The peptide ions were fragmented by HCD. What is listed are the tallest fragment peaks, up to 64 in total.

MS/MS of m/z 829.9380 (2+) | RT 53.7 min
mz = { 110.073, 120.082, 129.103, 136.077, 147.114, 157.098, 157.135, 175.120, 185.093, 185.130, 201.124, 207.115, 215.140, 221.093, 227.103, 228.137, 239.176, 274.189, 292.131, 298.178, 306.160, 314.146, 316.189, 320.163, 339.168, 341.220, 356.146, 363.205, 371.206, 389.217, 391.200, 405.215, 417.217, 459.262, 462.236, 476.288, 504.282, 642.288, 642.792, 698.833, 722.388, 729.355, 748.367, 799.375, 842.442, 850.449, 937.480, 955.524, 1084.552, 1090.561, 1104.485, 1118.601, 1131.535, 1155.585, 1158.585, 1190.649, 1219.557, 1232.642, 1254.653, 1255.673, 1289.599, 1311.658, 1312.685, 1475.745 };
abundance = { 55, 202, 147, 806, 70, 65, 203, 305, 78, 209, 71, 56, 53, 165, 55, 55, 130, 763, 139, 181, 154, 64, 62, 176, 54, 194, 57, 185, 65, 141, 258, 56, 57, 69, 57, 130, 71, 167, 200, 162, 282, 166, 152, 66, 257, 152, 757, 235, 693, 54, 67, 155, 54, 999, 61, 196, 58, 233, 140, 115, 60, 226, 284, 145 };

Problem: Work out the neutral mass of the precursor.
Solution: 1657.861 Da, from (m/z − 1.00728) × 2.

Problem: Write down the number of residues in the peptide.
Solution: A total of 15 residues.

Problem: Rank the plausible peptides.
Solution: IAYGVAFSQSFVDVR [0.99]

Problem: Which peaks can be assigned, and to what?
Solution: 120.082: F immonium | 129.103: internal GV-CO | 136.077: Y immonium | 157.098: internal GV | 157.135: a(2) | 175.120: y(1) | 185.130: b(2) | 221.093: internal YG | 228.137: internal GVA | 274.189: y(2) | 292.131: internal AYG | 320.163: internal YGV | 371.206: y(3)-H2O | 389.217: y(3) | 391.200: internal AYGV | 405.215: b(4) | 417.217: y(7)-NH3^2 | 462.236: internal QSFV | 476.288: a(5) | 504.282: b(5) | 722.388: b(7) | 729.355: y(13)-NH3^2 | 850.449: y(7) | 937.480: b(9) | 1084.552: y(9) | 1155.585: y(10) | 1254.653: y(11) | 1311.658: y(12)

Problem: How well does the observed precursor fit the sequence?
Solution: The m/z calculates to 829.9305, so the error is +9.1 ppm.

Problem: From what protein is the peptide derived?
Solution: Protein Wnt-4 (WNT4, P56705), residues 159 to 173.

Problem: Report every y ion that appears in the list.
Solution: y1, y2, y3, y7, y9, y10, y11 and y12.